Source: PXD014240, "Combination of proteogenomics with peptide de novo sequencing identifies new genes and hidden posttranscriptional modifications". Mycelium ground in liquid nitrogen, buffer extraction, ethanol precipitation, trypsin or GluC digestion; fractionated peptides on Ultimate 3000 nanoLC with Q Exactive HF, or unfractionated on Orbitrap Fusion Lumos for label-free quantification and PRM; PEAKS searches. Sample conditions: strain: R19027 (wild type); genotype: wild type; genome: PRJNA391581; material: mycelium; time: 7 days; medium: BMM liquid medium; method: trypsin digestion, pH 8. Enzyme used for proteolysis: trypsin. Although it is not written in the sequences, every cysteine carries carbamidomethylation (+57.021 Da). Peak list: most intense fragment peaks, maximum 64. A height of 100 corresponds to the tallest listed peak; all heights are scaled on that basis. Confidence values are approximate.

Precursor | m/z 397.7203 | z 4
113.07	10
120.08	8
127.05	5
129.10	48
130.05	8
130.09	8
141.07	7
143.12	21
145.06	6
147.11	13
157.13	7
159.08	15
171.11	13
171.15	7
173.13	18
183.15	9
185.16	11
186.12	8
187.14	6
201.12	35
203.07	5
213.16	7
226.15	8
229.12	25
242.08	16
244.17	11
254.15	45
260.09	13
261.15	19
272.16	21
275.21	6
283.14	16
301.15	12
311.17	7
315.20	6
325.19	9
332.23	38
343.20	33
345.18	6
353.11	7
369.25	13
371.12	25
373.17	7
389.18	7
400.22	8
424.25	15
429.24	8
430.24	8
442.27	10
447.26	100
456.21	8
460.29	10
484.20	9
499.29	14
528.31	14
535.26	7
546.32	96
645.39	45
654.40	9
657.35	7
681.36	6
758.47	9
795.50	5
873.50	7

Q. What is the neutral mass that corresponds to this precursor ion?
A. Multiplying (m/z − 1.00728) by 4 gives a neutral mass of 1586.852 Da.

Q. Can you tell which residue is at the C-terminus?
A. Lysine, i.e. K.

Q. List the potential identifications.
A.
#1 GTIAVEGSDLVVN(+0.98)GKK - 99%

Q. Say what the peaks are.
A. 127.05: int(GS-H2O) | 129.10: y1-H2O | 130.09: y1-NH3 | 141.07: b2-H2O | 143.12: int(AV-CO) | 145.06: int(GS) | 147.11: y1 | 159.08: b2 | 171.11: int(AV) | 185.16: int(LV-CO) | 186.12: int(GK) | 201.12: int(VE-CO) | 203.07: int(SD) | 213.16: int(LV) | 229.12: int(VE) | 242.08: int(GSD-H2O) | 244.17: a3 | 254.15: b3-H2O | 260.09: int(GSD) | 272.16: b3 | 275.21: y2 | 301.15: int(N(+0.98)GK) | 315.20: y3-NH3 | 325.19: b4-H2O | 332.23: y3 | 343.20: b4 | 373.17: int(VEGS) | 400.22: int(VN(+0.98)GK) | 424.25: b5-H2O | 429.24: y4-H2O | 442.27: b5 | 447.26: y4 | 546.32: y5 | 645.39: y6 | 758.47: y7 | 873.50: y8

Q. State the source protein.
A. Glyceraldehyde-3-phosphate dehydrogenase (GPD, Q8WZN0), residues 57 to 72.

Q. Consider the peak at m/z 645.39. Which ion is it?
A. Peak m/z 645.39 -> y6: the last 6 residues (VVNGKK), charge 1+.

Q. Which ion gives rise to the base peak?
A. For m/z 447.26, the assignment is y4: the last 4 residues (NGKK), charge 1+.

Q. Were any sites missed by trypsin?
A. The missed-cleavage count is 1, with no cut after K15.